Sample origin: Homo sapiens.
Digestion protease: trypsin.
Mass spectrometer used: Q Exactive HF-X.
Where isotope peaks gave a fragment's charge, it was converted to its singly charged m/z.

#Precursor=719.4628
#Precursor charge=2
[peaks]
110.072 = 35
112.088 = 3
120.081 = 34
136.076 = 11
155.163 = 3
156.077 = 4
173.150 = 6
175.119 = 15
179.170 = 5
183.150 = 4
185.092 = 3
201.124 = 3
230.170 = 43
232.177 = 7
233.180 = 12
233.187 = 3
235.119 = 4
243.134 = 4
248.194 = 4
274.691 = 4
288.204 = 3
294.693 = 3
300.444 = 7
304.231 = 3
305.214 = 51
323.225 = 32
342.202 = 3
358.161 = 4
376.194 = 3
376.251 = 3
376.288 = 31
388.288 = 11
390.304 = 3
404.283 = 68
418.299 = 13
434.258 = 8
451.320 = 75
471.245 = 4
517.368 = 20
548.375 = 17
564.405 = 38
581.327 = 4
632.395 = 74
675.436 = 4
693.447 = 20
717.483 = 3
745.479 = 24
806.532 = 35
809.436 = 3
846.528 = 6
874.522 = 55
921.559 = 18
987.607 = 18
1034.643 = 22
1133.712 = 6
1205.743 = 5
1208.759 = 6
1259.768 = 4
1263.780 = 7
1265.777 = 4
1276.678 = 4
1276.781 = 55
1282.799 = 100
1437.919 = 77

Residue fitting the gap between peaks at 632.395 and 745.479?
They sit 113.084 apart, and that matches leucine or isoleucine (L/I) (residue mass 113.084).

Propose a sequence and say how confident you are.
(tmtpro)-VLDLELK(tmtpro)
Posterior probability: 99%

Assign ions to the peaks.
- int(LE), 243.134
- whole tag, 305.214
- int(LDL), 342.202
- int(DLE), 358.161
- a1, 376.288
- b1, 404.283
- y1, 451.320
- int(LDLE), 471.245
- b2, 517.368
- y2, 564.405
- b3, 632.395
- y3-H2O, 675.436
- y3, 693.447
- a4, 717.483
- b4, 745.479
- y4, 806.532
- a5, 846.528
- b5, 874.522
- y5, 921.559
- b6, 987.607
- y6, 1034.643
- prec, 1437.919

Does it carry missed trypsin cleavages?
Missed cleavages: none.

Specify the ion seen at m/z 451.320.
The peak at m/z 451.320 is the ion y1, which here means the last residue (K), charge 1+.

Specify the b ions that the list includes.
b1, b2, b3, b4, b5 and b6.

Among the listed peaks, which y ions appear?
y1, y2, y3, y4, y5 and y6.